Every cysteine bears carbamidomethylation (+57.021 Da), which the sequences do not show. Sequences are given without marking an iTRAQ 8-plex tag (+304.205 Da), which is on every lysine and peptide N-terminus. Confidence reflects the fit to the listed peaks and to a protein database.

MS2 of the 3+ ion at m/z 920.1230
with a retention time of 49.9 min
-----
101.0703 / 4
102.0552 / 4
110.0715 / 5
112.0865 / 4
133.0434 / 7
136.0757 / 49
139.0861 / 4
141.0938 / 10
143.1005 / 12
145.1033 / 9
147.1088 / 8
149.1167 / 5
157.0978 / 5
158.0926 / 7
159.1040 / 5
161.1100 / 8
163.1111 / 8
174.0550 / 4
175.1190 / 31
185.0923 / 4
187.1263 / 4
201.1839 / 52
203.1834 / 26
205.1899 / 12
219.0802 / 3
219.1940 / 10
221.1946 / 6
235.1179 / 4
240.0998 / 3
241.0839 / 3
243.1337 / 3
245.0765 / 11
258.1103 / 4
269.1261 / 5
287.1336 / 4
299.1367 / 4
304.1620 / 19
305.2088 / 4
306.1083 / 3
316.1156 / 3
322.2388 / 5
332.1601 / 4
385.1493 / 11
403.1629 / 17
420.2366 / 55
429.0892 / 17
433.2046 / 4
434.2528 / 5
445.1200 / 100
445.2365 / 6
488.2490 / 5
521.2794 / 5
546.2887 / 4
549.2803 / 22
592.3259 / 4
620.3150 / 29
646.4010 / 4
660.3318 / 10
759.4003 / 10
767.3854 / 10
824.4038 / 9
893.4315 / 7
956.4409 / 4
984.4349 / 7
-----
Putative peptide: DEAFGCYYQEKVNLEER
Confidence: 99%
Elemental formula: C107[13C]14H184N30[15N]2O39S
Bond coverage: 12 of 16
Precursor neutral mass: 2757.347 Da
Fragment annotation:
ion	m/z
Imm-Q	101.0703
Imm-E	102.0552
Imm-R-NH3	112.0865
Imm-C(cam)	133.0434
Imm-Y	136.0757
y1-NH3+	158.0926
y1+	175.1190
y2-NH3+	287.1336
y2+	304.1620
intact tag	305.2088
b1+	420.2366
y3+	433.2046
a2+	521.2794
y4+	546.2887
b2+	549.2803
a3+	592.3259
b3+	620.3150
y5+	660.3318
y6+	759.4003
b4+	767.3854
b5+	824.4038
a6+	956.4409
b6+	984.4349

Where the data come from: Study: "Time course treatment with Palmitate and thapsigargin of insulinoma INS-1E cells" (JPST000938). Species sampled: Rattus rattus. Conditions of this sample: material: INS-1E insulinoma cells; strain: INS-1E. Protein digestion was performed with trypsin. For these measurements the instrument was LTQ Orbitrap Velos and fragmentation was done by HCD.